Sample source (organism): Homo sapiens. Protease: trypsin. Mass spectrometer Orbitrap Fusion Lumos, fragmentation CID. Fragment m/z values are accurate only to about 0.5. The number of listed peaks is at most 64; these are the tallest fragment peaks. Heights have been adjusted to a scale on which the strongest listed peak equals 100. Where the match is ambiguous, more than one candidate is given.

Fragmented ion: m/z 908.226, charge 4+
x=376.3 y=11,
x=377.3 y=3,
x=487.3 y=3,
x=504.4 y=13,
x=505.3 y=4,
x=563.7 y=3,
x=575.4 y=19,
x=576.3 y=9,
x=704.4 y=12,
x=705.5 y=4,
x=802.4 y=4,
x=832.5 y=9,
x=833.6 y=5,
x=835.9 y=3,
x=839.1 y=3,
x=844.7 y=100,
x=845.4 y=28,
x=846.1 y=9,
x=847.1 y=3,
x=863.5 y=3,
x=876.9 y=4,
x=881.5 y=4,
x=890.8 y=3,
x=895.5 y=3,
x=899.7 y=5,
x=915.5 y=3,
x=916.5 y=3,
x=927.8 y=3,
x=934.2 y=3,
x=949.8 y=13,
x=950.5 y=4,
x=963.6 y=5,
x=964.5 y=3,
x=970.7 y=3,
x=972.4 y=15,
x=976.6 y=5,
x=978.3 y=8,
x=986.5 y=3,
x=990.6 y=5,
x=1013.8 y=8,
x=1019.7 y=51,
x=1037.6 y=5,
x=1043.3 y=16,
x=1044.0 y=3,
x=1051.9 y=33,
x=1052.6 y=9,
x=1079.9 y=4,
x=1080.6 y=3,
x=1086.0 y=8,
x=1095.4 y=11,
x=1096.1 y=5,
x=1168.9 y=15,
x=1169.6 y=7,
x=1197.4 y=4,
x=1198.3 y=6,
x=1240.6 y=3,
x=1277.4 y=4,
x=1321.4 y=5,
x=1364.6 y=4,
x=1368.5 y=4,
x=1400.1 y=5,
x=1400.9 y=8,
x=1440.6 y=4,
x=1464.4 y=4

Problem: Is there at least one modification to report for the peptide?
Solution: Yes. Reportable: a TMT 6/10/11-plex tag on the N-terminus, a TMT 6/10/11-plex tag on K12, carbamidomethylation on C20 and a TMT 6/10/11-plex tag on K28.

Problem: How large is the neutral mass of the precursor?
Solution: The calculation (m/z − 1.00728) × 4 returns 3628.875 Da.

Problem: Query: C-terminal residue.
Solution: K (lysine).

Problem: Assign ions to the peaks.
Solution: y1 376.3; y2 504.4; y3 575.4; y4 704.4; y5 832.5; y7 990.6; b6 802.4; b7 915.5; b8 986.5; b12²⁺ 844.7; b14²⁺ 949.8; b15²⁺ 978.3; b16²⁺ 1051.9; b17²⁺ 1095.4; b18²⁺ 1168.9; y2-NH3 487.3; y16²⁺ or y7-H2O 972.4; y1 M+1 377.3; y2 M+1 505.3; y3 M+1 576.3; y4 M+1 705.5; y5 M+1 833.6

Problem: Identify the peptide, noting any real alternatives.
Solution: [+229.1629]-SQSNGVLATENK[+229.1629]PLGFSFGC[+57.0215]SSAQEAQK[+229.1629]
Chance of being right: 0.99